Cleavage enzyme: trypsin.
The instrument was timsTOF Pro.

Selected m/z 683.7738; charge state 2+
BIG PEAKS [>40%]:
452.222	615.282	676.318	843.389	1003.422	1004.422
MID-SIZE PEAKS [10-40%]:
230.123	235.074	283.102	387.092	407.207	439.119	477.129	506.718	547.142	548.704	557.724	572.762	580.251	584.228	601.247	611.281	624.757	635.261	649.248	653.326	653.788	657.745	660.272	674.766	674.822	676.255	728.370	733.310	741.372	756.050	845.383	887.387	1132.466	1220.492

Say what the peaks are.
452.22,y3+ +YNR
615.28,y4+ +Y
728.37,y5+ +L
843.39,y6+ +D
1003.42,y7+ +C(cam)
1132.47,y8+ +E
235.07,b2+ +M(ox)S
557.72,y8-H2O++
601.25,y9-H2O++
674.77,precursor-H2O++

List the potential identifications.
M(ox)SEC(cam)DLYYNR
Reliability: 99%

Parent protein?
Uncharacterized protein LOC109067214 isoform X2 (LOC109067214, A0A9R0ADV1, Cyprinus carpio), residues 264 to 273.